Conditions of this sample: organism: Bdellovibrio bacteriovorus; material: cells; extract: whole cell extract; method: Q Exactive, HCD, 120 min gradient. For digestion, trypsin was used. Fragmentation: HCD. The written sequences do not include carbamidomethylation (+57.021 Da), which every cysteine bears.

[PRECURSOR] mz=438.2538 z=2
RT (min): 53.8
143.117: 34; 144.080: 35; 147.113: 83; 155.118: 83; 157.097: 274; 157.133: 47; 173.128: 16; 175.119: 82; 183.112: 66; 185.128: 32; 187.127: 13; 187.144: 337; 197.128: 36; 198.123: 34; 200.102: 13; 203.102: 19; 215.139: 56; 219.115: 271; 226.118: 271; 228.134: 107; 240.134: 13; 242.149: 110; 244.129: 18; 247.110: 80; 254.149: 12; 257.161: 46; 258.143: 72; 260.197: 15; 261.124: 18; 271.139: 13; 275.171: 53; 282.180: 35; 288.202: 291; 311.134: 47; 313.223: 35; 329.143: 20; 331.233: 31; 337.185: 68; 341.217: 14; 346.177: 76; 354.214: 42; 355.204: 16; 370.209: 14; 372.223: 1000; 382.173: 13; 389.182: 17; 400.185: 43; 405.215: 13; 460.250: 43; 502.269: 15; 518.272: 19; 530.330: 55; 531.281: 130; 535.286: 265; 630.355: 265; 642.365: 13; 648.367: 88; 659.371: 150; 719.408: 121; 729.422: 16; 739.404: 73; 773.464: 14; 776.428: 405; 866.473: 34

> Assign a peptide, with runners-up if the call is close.
VGALYPQK
ID confidence: near certain, 99%

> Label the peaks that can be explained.
y1 = 147.113; b2 = 157.097; int(AL-CO) = 157.133; int(AL) = 185.128; int(PQ-CO) = 198.123; int(PQ) = 226.118; b3 = 228.134; int(GAL) = 242.149; y2-H2O = 257.161; y2-NH3 = 258.143; int(YP) = 261.124; y2 = 275.171; a4 = 313.223; b4 = 341.217; y3-H2O = 354.214; y3 = 372.223; int(YPQ) = 389.182; int(GALY) = 405.215; y4 = 535.286; y5 = 648.367; y6 = 719.408; y7 = 776.428
Probable co-eluting peptide: M[+15.9949]VVAGDLR/2 at m/z 438.73, with y1 = 175.119; b2 = 247.110; y2 = 288.202; b3 = 346.177; y4 = 460.250; y6 = 630.355; y7 = 729.422